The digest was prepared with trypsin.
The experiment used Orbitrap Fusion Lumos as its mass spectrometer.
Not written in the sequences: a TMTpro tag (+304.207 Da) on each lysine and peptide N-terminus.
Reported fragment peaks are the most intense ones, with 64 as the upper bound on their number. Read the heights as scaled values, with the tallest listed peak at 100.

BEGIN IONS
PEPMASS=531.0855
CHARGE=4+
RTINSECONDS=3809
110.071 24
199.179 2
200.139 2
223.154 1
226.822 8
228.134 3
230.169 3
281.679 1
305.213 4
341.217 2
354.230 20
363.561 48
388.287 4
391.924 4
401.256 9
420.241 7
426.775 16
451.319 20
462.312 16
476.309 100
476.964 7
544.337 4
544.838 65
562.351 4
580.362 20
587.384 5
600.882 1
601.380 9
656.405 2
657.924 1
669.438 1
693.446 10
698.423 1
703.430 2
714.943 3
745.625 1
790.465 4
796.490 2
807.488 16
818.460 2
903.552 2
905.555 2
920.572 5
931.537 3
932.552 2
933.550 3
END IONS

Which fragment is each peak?
b3^2+ = 476.309 | b4^2+ = 544.838 | b4^3+ = 363.561 | imm(H) = 110.071 | y2 = 580.362 | y1 = 451.319 | b2^2+ = 426.775 | y4 = 807.488 | y3 = 693.446 | b5^3+ = 401.256 | b5^2+ = 601.380 | b7^3+ = 476.964 | b1 = 420.241 | y5 = 920.572 | y4-NH3 = 790.465 | cleaved tag = 305.213 | y2-H2O = 562.351 | internal IN = 228.134 | b7^2+ = 714.943 | internal IN-CO = 200.139 | y5-NH3 = 903.552 | internal IIN = 341.217 | b6^2+ = 657.924 | y2-H2O^2+ = 281.679 | internal KVH = 669.438

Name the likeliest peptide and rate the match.
1) N[Deamidated]KVHIINLEK: almost certain

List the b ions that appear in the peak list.
b1, b2, b3, b4, b5, b6 and b7.

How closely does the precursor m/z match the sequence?
By calculation the m/z is 531.0858, which means an error of -0.5 ppm.

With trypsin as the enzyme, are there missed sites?
1 skipped, after K2.

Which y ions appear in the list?
y1, y2, y3, y4 and y5.